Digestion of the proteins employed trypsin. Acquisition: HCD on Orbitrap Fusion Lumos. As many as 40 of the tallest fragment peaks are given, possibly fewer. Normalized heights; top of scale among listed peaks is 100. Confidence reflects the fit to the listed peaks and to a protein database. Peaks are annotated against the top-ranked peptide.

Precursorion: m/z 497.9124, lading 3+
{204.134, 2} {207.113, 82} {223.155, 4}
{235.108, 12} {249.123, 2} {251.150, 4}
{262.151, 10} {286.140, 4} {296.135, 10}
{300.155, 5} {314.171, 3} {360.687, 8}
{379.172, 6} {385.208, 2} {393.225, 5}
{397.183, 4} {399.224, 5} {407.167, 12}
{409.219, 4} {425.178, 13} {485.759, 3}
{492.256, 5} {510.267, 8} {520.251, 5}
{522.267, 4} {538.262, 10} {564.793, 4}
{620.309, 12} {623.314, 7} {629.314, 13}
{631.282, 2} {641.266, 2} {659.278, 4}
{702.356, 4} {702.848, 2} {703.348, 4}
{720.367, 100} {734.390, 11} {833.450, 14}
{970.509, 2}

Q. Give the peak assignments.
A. y3 +FAR 393.225, y4 +E 522.267, y5 +T 623.314, y6 +P 720.367, y6²⁺ 360.687, y7 +I 833.450, y8 +H 970.509, y8²⁺ 485.759, y10²⁺ +GT 564.793, y11²⁺ +E 629.314, y12²⁺ +F 702.848, b2 +SF 235.108, b6 659.278, y6-H2O 702.356, y11-H2O²⁺ 620.309, b6-H2O 641.266, a2 207.113, a6 631.282, int HI-CO 223.155, int HI 251.150, int GTH 296.135, int GTHI 409.219, int EGTH 425.178

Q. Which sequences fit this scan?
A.
- SFEGTHIPTEFAR [0.99]

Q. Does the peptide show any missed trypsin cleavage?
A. Count: 0.

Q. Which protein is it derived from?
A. Mitochondrial import inner membrane translocase subunit TIM50 (CTHT_0074700, G0SI68, Chaetomium thermophilum), residues 386 to 398.

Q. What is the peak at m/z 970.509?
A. The peak at m/z 970.509 is y8: the last 8 residues (HIPTEFAR), charge 1+.

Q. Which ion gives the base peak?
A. You are looking at y6 at m/z 720.367, which corresponds to the last 6 residues (PTEFAR), charge 1+.